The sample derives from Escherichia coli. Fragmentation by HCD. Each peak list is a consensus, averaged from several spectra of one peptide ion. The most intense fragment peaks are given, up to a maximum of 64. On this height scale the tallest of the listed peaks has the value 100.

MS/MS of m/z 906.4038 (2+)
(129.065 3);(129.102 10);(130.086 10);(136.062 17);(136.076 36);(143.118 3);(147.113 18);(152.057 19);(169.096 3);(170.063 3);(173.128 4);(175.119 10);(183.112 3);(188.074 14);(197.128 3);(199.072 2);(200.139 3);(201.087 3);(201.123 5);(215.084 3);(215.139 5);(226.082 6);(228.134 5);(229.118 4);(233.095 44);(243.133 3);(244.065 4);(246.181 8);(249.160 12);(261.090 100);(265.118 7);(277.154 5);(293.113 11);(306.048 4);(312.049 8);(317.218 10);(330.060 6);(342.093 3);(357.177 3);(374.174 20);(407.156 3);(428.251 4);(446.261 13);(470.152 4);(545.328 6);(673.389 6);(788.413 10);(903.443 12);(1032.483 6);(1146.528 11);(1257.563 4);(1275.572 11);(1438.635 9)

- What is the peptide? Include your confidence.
  MEIYENEN[+0.9840]DQVEAVK (confidence 99%)

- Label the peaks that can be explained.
  b(2)	261.090
a(2)	233.095
imm(Y)	136.076
b(3)	374.174
y(1)	147.113
y(4)	446.261
int IY-CO	249.160
y(8)	903.443
y(10)	1146.528
int YE	293.113
y(11)	1275.572
y(3)	317.218
y(1)-NH3	130.086
y(1)-H2O	129.102
y(7)	788.413
y(12)	1438.635
y(2)	246.181
int YE-CO	265.118
y(6)	673.389
y(9)	1032.483
y(5)	545.328
int IY	277.154
int VE-CO	201.123
int EI-CO	215.139
int QV	228.134
int VE	229.118
y(11)-H2O	1257.563
y(4)-H2O	428.251
int EA	201.087
int QV-CO	200.139
int YEN	407.156
int EI	243.133
int QVE	357.177

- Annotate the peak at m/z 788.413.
  Identity of m/z 788.413: y(7) - the last 7 residues (DQVEAVK), charge 1+.

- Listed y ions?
  y1, y2, y3, y4, y5, y6, y7, y8, y9, y10, y11 and y12.

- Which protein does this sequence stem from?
  Ancillary SecYEG translocon subunit (yfgM, P76576), residues 1 to 15.